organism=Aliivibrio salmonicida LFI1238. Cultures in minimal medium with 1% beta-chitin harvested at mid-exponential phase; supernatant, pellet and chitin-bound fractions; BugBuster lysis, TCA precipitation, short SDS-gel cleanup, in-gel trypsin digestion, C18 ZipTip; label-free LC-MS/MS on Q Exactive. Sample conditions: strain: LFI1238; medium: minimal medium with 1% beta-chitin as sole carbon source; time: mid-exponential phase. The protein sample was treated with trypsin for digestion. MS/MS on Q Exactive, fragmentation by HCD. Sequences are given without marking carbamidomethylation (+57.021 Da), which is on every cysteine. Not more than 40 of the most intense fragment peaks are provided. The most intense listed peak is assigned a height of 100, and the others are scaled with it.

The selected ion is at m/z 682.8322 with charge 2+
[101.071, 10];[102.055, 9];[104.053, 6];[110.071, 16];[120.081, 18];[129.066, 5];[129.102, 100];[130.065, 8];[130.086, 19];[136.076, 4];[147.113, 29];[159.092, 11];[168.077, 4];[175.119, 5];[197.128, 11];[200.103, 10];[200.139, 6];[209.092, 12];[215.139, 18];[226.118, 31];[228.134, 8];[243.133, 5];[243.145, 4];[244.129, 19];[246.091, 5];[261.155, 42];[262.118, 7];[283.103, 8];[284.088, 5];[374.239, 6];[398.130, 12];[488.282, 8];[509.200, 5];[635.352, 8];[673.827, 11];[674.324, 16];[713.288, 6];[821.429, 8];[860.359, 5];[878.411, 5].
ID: QGDDKWFNINK [secure]
PTMs: none | Theoretical neutral mass: 1363.6521 Da | Intensity explained: 71% | Order taken from the database: Q1-K5
What each peak is: 101.071: a1; 120.081: immonium F; 129.102: y1-18; 130.086: y1-17; 147.113: y1; 159.092: immonium W; 168.077: b2-18; 200.139: int NI-28; 228.134: int NI; 243.145: y2-18; 244.129: y2-17; 261.155: y2; 262.118: int FN; 283.103: b3-18; 284.088: b3-17; 374.239: y3; 398.130: b4-18; 488.282: y4; 635.352: y5; 673.827: prec-18^2+; 674.324: prec-17^2+; 713.288: b6-17; 821.429: y6; 860.359: b7-17